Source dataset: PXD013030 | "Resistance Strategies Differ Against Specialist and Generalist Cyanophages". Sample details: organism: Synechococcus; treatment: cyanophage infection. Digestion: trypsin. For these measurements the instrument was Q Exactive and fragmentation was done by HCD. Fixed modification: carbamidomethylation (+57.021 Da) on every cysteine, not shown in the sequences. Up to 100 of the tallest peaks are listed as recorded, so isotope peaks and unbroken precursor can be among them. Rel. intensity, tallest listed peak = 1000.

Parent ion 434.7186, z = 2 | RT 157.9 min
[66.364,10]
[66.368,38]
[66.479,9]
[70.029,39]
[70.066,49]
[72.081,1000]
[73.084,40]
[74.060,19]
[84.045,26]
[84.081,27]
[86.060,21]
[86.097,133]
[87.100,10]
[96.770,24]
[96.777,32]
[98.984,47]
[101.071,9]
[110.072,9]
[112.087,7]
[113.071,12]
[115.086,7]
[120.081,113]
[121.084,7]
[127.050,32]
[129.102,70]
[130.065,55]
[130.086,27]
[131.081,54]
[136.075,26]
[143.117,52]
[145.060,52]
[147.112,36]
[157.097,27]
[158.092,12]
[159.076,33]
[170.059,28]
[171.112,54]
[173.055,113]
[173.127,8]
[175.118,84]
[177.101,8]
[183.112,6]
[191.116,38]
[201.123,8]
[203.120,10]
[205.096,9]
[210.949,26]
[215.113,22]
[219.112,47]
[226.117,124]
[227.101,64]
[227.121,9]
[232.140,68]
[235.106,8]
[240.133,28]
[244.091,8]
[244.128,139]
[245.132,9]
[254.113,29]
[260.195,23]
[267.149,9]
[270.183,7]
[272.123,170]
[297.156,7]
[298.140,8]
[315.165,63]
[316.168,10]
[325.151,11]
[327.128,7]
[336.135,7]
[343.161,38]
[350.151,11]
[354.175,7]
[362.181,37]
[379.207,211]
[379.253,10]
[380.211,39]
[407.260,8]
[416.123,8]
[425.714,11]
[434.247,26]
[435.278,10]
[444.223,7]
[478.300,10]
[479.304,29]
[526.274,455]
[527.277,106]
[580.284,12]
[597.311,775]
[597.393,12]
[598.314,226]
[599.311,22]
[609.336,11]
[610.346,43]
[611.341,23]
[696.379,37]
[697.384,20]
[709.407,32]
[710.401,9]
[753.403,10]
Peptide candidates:
  N[Deamidated]GVAFFGR | 0.99
Chemical formula: C40H57N11O11 | Error: -1.4 ppm | Cleavages seen: 7 of 7 | Observed mass: 867.423 Da | Residues the ladder does not order: none
Fragment matches: y1 = 175.12, y2 = 232.14, y3 = 379.21, y4 = 526.27, y5 = 597.31, y6 = 696.38, y7 = 753.40, b2 = 173.06, b3 = 272.12, b4 = 343.16, y1-NH3 = 158.09, y2-NH3 = 215.11, y3-NH3 = 362.18, y5-NH3 = 580.28, b3-H2O = 254.11, b4-H2O = 325.15, a2 = 145.06, a3 = 244.13, a4 = 315.17, p-H2O++ = 425.71, int(GV-CO) = 129.10, int(VA-CO) = 143.12, int(GV) = 157.10, int(VA) = 171.11, int(FG-CO) = 177.10, int(AF-CO) = 191.12, int(FG) = 205.10, int(AF) = 219.11, imm(V) = 72.08, imm(R-NH3) = 112.09, imm(F) = 120.08, imm(V) isotope = 73.08, imm(F) isotope = 121.08, a3 isotope = 245.13, a4 isotope = 316.17, y3 isotope = 380.21, y4 isotope = 527.28, y5 isotope = 598.31, y6 isotope = 697.38